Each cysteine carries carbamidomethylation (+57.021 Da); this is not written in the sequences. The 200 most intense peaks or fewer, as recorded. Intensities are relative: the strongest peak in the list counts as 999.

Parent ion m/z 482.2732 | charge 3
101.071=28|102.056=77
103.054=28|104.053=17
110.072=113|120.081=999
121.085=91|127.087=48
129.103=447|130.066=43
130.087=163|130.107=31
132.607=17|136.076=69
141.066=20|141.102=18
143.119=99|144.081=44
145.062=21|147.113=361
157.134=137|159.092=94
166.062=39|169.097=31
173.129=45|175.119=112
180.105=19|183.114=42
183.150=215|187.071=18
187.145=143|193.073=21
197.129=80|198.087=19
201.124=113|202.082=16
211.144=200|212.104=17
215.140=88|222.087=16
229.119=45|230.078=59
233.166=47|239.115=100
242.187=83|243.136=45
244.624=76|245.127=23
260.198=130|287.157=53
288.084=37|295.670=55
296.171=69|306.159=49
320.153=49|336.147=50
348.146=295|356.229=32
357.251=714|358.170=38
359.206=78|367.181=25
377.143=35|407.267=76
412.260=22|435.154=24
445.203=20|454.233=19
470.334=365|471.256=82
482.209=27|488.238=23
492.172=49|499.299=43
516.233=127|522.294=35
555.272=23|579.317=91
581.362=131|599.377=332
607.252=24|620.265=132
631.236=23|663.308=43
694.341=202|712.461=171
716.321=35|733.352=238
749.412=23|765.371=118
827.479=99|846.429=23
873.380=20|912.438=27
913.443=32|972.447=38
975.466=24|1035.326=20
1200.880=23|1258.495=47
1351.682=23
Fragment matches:
102.056,immonium E
120.081,immonium F
121.085,immonium F isotope
129.103,y1-H2O+
130.087,y1-NH3+
130.107,y1-H2O+ isotope
147.113,y1+
183.150,int(LP-CO)
201.124,int(DL-CO)
202.082,int(ND-CO)
211.144,int(LP)
215.140,int(LE-CO)
229.119,int(DL)
230.078,int(ND)
242.187,b2+
243.136,int(LE)
260.198,y2+
356.229,b3+
357.251,y3+
358.170,b6-H2O++
367.181,b6++
377.143,int(NDF)
454.233,b4-NH3+
470.334,y4+
471.256,b4+
488.238,b8++
492.172,int(NDFD)
581.362,y5-H2O+
599.377,y5+
712.461,y6+
716.321,b6-NH3+
733.352,b6+
827.479,y7+
846.429,b7+
975.466,b8+
Interpretation: LKNDFDLELPIK 0.99
Monoisotopic mass: 1443.7973 Da; Precursor error: +0.3 ppm; Intensity explained: 60%; Organism: Enterobacter cloacae; Residues the ladder does not order: L1-K2

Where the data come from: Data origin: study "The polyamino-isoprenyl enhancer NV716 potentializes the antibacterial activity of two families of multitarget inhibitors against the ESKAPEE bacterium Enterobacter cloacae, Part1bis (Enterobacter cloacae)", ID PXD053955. This one is from Enterobacter cloacae. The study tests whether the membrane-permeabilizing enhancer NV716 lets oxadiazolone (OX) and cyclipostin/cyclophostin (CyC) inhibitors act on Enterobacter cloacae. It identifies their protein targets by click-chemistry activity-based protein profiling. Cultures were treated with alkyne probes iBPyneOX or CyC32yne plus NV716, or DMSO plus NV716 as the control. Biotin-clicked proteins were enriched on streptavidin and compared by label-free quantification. Recorded for this sample: strain: ATCC 23355; material: cell lysate; extract: streptavidin enrichment of click-labelled proteins. Digestion: trypsin. Instrument for these spectra: Q Exactive Plus. Processing: isotope clusters collapsed and converted to charge 1; other peaks left as measured.